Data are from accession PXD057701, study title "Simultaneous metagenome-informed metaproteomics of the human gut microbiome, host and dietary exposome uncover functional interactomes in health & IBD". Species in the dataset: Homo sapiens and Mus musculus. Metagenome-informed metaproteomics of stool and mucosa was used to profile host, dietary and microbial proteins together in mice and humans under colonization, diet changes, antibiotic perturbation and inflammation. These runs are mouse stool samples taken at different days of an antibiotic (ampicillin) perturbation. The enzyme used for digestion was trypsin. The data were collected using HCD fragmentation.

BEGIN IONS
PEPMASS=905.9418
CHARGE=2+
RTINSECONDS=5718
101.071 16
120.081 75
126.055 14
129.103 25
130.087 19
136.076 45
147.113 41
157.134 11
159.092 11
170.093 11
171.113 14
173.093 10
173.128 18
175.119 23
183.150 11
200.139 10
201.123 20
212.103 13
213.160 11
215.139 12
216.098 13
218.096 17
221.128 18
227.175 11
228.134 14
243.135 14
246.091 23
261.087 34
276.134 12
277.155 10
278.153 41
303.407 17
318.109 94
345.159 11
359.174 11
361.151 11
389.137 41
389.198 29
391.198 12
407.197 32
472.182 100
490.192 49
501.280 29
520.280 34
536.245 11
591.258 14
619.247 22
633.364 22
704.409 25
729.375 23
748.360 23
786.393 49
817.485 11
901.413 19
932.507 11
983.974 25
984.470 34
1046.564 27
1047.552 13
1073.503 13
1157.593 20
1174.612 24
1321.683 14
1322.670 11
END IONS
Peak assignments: Q immonium = 101.071; F immonium = 120.081; y1-H2O = 129.103; y1-NH3 = 130.087; Y immonium = 136.076; y1 = 147.113; internal AT = 173.093; internal IE-CO = 215.139; internal LI = 227.175; internal IE = 243.135; b2 = 261.087; internal FQ = 276.134; y2 = 278.153; b3 = 318.109; y3 = 407.197; b5-H2O = 472.182; b5 = 490.192; y4 = 520.280; b6-H2O = 619.247; y5 = 633.364; y6 = 704.409; y7 = 817.485; y8 = 932.507; y9 = 1046.564; y10-NH3 = 1157.593; y10 = 1174.612; y11 = 1321.683
Call: YN[-17.0265]GATFQNDIALIEMK (favoured)
Measured neutral mass: 1809.869 Da